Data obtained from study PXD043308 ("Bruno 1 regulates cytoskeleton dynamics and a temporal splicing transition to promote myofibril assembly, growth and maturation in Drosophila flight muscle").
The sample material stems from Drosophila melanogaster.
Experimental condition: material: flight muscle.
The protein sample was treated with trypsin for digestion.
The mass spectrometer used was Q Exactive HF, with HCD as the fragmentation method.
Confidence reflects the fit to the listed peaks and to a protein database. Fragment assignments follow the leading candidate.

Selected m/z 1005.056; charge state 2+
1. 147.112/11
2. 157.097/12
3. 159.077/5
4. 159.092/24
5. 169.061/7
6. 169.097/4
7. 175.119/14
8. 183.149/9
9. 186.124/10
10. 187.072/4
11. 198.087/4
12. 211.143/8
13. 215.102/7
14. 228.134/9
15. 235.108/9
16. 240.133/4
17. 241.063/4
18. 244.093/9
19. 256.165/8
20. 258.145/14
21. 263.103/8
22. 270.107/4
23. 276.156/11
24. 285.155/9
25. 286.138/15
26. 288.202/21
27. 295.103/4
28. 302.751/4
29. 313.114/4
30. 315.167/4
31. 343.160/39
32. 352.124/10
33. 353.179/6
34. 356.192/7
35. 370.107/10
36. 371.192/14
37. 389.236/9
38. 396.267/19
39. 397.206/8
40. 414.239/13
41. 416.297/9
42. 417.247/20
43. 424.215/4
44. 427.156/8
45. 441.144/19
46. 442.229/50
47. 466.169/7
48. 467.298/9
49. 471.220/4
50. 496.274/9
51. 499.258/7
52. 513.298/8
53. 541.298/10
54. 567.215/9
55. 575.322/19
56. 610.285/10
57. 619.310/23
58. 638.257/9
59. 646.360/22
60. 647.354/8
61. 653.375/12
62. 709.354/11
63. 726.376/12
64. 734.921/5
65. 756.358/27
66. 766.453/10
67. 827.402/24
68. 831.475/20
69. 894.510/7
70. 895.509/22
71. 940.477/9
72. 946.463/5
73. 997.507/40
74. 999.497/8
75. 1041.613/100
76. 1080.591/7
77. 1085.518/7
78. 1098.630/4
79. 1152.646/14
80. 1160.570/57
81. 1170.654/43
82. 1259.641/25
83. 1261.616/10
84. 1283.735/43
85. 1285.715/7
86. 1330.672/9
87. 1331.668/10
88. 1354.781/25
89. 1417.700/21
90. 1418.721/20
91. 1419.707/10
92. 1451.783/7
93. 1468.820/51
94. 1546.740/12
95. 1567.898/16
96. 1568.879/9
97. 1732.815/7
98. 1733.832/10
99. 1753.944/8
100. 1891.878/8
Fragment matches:
m/z 147.112: y1+
m/z 157.097: b2+
m/z 159.077: internal DA-CO
m/z 159.092: W immonium
m/z 183.149: internal PI-CO
m/z 187.072: internal DA
m/z 211.143: internal PI
m/z 215.102: internal VD
m/z 256.165: b3+
m/z 258.145: y2-H2O+
m/z 276.156: y2+
m/z 285.155: internal AVN
m/z 286.138: internal VDA
m/z 353.179: b4-H2O+
m/z 356.192: internal AVNA
m/z 371.192: b4+
m/z 389.236: y3+
m/z 424.215: b5-H2O+
m/z 442.229: b5+
m/z 467.298: internal PIK(+57.02)A
m/z 541.298: b6+
m/z 575.322: y4+
m/z 646.360: y5+
m/z 653.375: internal PIK(+57.02)AW
m/z 709.354: b8-NH3+
m/z 726.376: b8+
m/z 734.921: y12++
m/z 831.475: y6+
m/z 1041.613: y8+
m/z 1152.646: y9-H2O+
m/z 1170.654: y9+
m/z 1283.735: y10+
m/z 1354.781: y11+
m/z 1451.783: y12-NH3+
m/z 1468.820: y12+
m/z 1567.898: y13+
m/z 1753.944: y15+
Top candidate: GVVDAVNALEPIK(+57.02)AWIEK (fairly confident, 90%)
Share of listed intensity explained: 46%
Bond coverage: 15 of 17
Protein: Glutathione S-transferase S1 (GstS1, P41043)
Precursor neutral mass: 2008.097 Da
Order taken from the database: G1-V2, P11-I12